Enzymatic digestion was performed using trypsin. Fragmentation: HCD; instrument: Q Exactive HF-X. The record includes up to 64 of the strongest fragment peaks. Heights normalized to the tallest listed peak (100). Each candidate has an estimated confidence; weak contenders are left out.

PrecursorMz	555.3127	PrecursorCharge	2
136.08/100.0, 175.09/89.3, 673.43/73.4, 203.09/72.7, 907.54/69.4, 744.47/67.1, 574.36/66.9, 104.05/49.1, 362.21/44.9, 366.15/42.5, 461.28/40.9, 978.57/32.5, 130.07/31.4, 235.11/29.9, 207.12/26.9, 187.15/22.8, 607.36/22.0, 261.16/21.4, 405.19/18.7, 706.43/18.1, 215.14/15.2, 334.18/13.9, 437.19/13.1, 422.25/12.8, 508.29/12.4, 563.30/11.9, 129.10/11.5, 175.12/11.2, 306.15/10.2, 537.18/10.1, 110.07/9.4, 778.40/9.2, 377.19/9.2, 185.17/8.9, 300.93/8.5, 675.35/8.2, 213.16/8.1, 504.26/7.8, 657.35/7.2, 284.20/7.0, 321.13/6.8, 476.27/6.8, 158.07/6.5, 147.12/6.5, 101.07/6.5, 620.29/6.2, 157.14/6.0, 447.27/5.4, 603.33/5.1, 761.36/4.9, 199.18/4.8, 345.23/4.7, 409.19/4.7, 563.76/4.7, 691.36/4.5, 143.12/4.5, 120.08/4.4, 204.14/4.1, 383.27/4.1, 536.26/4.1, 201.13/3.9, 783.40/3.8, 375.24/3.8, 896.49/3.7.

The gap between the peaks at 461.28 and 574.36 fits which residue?
The residue matching the gap of 113.08 is leucine or isoleucine (L/I), residue mass 113.08.

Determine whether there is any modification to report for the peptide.
No, none.

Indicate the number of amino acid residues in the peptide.
11 residues in total.

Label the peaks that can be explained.
y1 +K 147.12
y2 +G 204.14
y3 +G 261.16
y4 +T 362.21
y5 +V 461.28
y6 +I 574.36
y7 +V 673.43
y8 +A 744.47
y9 +Y 907.54
y10 +A 978.57
b2 +MA 203.09
b3 +Y 366.15
b4 +A 437.19
b5 +V 536.26
y1-H2O 129.10
a2 175.09
a4 409.19
internal VI-CO 185.17
internal VT 201.13
internal AY-CO 207.12
internal VI 213.16
internal AY 235.11
internal AVI 284.20
internal AYA 306.15
internal YAV 334.18
internal AVIV 383.27
internal YAVI 447.27
imm(M) 104.05
imm(Y) 136.08

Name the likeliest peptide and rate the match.
  MAYAVIVTGGK [firm, 99%]